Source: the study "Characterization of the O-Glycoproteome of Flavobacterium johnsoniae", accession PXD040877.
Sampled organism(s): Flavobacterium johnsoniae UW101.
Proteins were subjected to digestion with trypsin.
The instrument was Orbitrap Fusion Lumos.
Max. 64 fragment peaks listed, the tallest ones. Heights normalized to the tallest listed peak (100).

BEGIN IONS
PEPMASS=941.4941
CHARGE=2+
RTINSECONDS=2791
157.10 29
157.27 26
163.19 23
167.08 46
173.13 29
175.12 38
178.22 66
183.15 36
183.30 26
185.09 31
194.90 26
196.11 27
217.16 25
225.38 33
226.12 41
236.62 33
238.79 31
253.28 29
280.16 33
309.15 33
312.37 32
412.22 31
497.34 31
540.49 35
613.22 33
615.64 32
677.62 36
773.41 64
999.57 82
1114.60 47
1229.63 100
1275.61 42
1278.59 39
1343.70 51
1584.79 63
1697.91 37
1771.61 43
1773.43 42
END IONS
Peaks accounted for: 175.12 -> y1 +R, 773.41 -> y6, 999.57 -> y8 +LI, 1114.60 -> y9 +D, 1229.63 -> y10 +D, 1584.79 -> y13 +NQI, 1697.91 -> y14 +L, 185.09 -> b2 +PS, 412.22 -> b4 +LN, 167.08 -> b2-H2O, 280.16 -> b3-H2O, 157.10 -> a2
First choice: PSLNQIDDLIEEIQVR - 99%
Mods: none
Formula: C81H136N22O29
Calculated monoisotopic mass: 1880.9844 Da
Precursor mass error: -5.7 ppm
Organism: Flavobacterium johnsoniae
Observed mass: 1880.974 Da